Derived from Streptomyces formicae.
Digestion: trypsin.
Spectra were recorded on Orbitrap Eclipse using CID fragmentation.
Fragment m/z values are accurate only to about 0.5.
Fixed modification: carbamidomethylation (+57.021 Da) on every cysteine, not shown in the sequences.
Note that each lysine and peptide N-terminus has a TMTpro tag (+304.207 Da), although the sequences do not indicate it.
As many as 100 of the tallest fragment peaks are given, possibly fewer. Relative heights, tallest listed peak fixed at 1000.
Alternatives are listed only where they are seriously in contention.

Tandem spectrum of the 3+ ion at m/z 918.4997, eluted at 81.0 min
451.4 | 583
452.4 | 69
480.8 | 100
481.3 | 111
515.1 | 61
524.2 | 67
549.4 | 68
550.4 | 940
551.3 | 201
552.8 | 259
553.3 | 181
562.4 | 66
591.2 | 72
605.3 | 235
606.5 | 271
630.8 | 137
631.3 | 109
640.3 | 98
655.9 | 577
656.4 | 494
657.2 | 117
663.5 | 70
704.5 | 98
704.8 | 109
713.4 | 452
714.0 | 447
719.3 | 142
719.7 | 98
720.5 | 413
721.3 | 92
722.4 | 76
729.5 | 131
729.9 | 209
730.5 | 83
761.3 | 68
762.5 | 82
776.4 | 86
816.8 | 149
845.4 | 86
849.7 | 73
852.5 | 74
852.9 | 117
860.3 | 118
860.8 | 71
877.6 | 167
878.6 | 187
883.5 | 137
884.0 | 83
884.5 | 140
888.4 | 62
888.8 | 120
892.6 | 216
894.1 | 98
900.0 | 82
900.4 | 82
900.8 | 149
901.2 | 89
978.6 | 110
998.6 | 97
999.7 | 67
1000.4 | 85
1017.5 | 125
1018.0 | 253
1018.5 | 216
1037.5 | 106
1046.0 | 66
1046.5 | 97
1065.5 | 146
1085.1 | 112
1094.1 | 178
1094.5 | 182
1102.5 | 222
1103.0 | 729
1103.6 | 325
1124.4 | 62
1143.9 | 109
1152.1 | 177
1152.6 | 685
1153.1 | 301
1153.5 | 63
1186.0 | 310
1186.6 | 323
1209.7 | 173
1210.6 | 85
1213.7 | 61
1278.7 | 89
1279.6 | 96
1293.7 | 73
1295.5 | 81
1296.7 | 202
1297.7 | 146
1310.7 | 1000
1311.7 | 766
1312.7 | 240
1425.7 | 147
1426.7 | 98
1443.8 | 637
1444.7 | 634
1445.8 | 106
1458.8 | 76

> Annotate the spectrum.
- y1 +K, 451.4
- y2 +V, 550.4
- y3 +I, 663.5
- y4 +G, 720.5
- y5 +Y, 883.5
- y6 +D, 998.6
- y8 +TN, 1213.7
- y9 +P, 1310.7
- y9++, 655.9
- y10++ +F, 729.5
- y13++ +GSS, 845.4
- y14++ +S, 888.4
- y19++, 1124.4
- b3 +TTV, 606.5
- b6 +LGT, 877.6
- b7 +T, 978.6
- b10 +SGS, 1209.7
- b10++, 605.3
- b11 +S, 1296.7
- b12 +F, 1443.8
- b15++ +PTN, 878.6
- b17++ +DY, 1017.5
- b18++ +G, 1046.0
- b19++ +I, 1103.0
- b20++ +V, 1152.6
- y9-NH3, 1293.7
- b11-H2O, 1278.7
- b12-H2O, 1425.7
- b12-H2O++, 713.4
- a6, 849.7
- y1 13C, 452.4
- y2 13C, 551.3
- y4 13C, 721.3
- y6 13C, 999.7
- b10 13C, 1210.6
- b11 13C, 1297.7
- y9 13C, 1311.7
- b12-H2O 13C, 1426.7
- b12 13C, 1444.7

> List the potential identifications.
TTVLGTTSGSSFPTNDYGIVK, probability 99%

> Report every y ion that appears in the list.
y1, y2, y3, y4, y5, y6, y8, y9, y10, y13, y14 and y19.

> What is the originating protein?
Serine protease (KY5_1625c, A0A291Q580), residues 163 to 183.

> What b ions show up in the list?
b3, b6, b7, b10, b11, b12, b15, b17, b18, b19 and b20.

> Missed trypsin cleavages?
No missed sites.